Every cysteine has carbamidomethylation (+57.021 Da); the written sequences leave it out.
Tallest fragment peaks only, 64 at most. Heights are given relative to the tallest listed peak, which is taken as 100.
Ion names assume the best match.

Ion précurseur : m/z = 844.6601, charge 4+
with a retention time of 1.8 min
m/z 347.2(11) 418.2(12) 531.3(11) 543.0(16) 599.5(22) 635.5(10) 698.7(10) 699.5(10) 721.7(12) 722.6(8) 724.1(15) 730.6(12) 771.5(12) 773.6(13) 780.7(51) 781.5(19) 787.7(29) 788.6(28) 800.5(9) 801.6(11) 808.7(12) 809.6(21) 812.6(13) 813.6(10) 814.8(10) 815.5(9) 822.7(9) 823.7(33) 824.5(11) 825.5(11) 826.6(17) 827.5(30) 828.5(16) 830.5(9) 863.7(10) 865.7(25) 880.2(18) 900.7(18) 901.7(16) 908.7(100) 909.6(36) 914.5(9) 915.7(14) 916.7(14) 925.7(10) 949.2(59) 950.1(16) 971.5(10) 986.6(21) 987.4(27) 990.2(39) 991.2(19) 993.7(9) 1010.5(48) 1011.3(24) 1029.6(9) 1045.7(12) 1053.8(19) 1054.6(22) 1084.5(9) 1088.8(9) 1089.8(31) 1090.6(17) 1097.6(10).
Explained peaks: 347.2 y3; 531.3 y5; 543.0 b10++; 599.5 b11++; 730.6 y7; 771.5 b7; 780.7 b14++; 787.7 y8; 823.7 y15++; 865.7 b16++; 880.2 y16++; 900.7 y9 or b8; 908.7 y17++; 949.2 b26+++; 990.2 y18++; 1010.5 b28+++; 1089.8 y20++
ID: AEDREAVEALLAQYGLADCVHYLGQALAGDR via the M+1 peak
Confidence in the match: fair, 65%
Other contenders: AEDREAVEALLAQ[Deamidated]YGLADCVHYLGQALAGDR (speculative, 15%); AEDREAVEALLAQYGLADCVHYLGQ[Deamidated]ALAGDR (speculative, 5%); something else (speculative, 15%)

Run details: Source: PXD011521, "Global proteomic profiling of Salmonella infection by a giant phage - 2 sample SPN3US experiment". The protease used was trypsin. Instrument for these spectra: LTQ Orbitrap Velos. Fragment tolerance: 0.5 m/z.